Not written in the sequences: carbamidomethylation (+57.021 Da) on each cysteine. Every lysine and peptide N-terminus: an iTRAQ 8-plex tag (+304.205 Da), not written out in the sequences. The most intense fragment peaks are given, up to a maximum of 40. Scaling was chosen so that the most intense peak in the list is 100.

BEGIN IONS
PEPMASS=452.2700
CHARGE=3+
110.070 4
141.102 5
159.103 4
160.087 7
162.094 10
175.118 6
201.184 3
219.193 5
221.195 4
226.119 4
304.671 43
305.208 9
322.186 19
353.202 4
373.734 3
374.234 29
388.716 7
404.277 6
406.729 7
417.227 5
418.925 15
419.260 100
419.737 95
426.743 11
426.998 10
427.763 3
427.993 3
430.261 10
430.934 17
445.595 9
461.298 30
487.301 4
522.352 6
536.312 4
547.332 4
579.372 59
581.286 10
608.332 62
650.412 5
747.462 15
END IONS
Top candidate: VGM(ox)PAGAK
Conf.: 0.99
Formula: C45[13C]14H103N15[15N]2O16S | Error: -1.3 ppm | Protein match: Alcohol dehydrogenase 1 (ADH1, P00330) | Residues: 269-276 | Taxon: Saccharomyces cerevisiae | Measured neutral mass: 1353.788 Da | Peptide ends: one end was not made by the enzyme
Matched peaks: 522.352 = y2 +AK; 579.372 = y3 +G; 650.412 = y4 +A; 747.462 = y5 +P; 374.234 = y5^2+; 404.277 = b1 +V; 461.298 = b2 +G; 608.332 = b3 +M(ox); 430.934 = prec-64^3+; 226.119 = internal PAG; 305.208 = tag ion

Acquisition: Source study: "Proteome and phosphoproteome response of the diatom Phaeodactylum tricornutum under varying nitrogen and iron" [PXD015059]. The sample material stems from Phaeodactylum tricornutum. Experimental condition: material: cells. The enzyme used for digestion was trypsin. Tandem mass spectra were obtained on LTQ Orbitrap Velos.